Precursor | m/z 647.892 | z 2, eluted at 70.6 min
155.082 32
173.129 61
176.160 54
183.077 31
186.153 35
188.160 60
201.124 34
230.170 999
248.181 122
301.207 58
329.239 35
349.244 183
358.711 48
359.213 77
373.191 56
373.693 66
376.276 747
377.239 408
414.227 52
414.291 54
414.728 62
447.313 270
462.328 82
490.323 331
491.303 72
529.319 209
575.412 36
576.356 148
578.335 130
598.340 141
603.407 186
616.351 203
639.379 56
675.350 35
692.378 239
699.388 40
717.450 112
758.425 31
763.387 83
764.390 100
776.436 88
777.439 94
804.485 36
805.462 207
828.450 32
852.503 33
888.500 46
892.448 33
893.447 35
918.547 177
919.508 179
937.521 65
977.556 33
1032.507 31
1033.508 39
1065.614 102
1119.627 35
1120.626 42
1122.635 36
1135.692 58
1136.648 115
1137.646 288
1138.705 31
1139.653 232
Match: [TMT6plex]-FLLNSDK[TMT6plex] (99%)
Calculated monoisotopic mass: 1293.7698 Da
Explained intensity: 54%
Cleavages seen: 6 of 6
Measured neutral mass: 1293.769 Da
Annotated peaks:
230.17,cleaved tag
376.28,y1
377.24,b1
490.32,b2
692.38,y4
805.46,y5
603.41,b3
349.24,a1
919.51,b6
918.55,y6
578.34,y3
717.45,b4
462.33,a2
491.30,y2
639.38,p-NH3 2+
575.41,a3
804.49,b5
675.35,y4-NH3
Another precursor seems to contribute: [TMT6plex]-ALDSM[Oxidation]QASLEAEAK[TMT6plex], 3+, precursor 646.68. Ions: b2 414.29, y2 447.31, b3 529.32, y3 576.36, b4 616.35, b5 763.39, y5 776.44

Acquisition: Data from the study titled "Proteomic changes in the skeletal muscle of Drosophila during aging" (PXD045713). Organism: Drosophila melanogaster. Proteins were digested with trypsin. These are HCD spectra acquired on Orbitrap Fusion.